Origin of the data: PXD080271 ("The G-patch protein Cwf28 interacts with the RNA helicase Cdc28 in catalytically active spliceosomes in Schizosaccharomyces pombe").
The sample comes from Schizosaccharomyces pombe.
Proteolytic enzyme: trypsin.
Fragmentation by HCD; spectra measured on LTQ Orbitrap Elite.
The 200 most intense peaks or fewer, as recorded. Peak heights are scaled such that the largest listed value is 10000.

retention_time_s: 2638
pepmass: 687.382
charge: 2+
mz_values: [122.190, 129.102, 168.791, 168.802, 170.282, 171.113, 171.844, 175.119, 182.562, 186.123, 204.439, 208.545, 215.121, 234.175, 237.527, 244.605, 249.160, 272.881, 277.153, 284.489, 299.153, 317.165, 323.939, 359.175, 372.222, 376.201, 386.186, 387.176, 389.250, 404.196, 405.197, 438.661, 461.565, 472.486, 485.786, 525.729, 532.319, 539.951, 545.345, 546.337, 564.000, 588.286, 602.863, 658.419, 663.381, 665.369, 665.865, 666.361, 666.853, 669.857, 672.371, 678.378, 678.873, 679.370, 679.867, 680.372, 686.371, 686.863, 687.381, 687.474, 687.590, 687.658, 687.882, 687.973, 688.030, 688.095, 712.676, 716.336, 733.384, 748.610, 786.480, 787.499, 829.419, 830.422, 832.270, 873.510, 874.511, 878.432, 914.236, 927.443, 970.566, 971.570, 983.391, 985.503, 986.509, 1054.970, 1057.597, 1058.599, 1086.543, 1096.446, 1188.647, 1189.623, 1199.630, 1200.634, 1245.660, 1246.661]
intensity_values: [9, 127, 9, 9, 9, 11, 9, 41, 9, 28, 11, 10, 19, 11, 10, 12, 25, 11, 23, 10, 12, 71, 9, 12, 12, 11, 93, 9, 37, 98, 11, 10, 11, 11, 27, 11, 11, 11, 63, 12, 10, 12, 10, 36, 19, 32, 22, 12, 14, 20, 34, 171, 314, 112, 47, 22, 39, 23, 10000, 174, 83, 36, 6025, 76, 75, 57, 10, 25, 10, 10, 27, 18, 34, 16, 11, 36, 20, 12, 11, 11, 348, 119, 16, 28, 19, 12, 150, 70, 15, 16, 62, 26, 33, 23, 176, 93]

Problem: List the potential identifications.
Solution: KGMSPSQIGVTLR
Confidence in the match: 0.99
Lower-ranked matches: none

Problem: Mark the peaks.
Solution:
p^2	687.381
y9	970.566
p-NH3^2	678.873
y12	1245.660
p-H2O^2	678.378
y10	1057.597
y9 iso1	971.570
p-NH3^2 iso1	679.370
b4	404.196
y12 iso1	1246.661
b4-H2O	386.186
b3	317.165
y10 iso1	1058.599
y5	545.345
y11	1188.647
p-NH3^2 iso2	679.867
y1	175.119
y3	389.250
y6	658.419
y8	873.510
b8	829.419
b12	1199.630
b10	985.503
b2	186.123
y7	786.480
y9^2	485.786
b7	716.336
b12 iso1	1200.634
p-NH3^2 iso3	680.372
y8 iso1	874.511
b10 iso1	986.509
b8 iso1	830.422
b11	1086.543
b3-H2O	299.153
y3-NH3	372.222
b6	588.286
internal IG	171.113
a4	376.201
b4 iso1	405.197
b4-NH3	387.176

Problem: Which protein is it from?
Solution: Small ribosomal subunit protein uS15 (rps13, P28189), residues 43 to 55.

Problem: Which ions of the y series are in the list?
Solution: y1, y3, y5, y6, y7, y8, y9, y10, y11 and y12.

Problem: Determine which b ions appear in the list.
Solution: b2, b3, b4, b6, b7, b8, b10, b11 and b12.